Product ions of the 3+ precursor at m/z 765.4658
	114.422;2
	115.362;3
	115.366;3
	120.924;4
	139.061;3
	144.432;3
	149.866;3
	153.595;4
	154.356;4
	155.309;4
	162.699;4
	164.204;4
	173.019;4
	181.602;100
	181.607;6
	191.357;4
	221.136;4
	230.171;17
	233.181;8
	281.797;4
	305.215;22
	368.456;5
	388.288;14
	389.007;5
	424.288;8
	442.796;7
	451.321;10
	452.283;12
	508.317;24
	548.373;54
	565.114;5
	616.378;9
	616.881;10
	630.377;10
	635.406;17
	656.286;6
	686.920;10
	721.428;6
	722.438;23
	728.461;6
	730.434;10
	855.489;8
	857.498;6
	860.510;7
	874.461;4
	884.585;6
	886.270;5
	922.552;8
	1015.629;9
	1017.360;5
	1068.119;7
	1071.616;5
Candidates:
- [TMTpro]-FK[TMTpro]MPFLSISSPK[TMTpro] | 99%
Elemental formula: C90[13C]21H179N17[15N]6O25S
Explained intensity: 45%
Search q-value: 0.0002
Protein's organism: Mus musculus
Order taken from the database: P4-F5
Ions assigned:
y1 451.321
y2 548.373
y3 635.406
y4 722.438
y6 922.552
b1 452.283
b2 884.585
b2++ 442.796
b3 1015.629
b3++ 508.317
b5++ 630.377
b6++ 686.920
b7++ 730.434
b7-H2O++ 721.428
a1 424.288
whole tag 305.215

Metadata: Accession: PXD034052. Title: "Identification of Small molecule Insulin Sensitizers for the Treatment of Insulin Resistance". Sampled organism(s): Mus musculus. Reduction, alkylation, SP3 cleanup, trypsin/Lys-C digestion, TMTpro-16plex labelling, pooling, basic pH reverse-phase fractionation (24 fractions, 12 analysed), stage-tip desalting, LC-MS/MS on Orbitrap Eclipse. The digest was prepared with trypsin. Recorded with HCD fragmentation (instrument: Orbitrap Eclipse).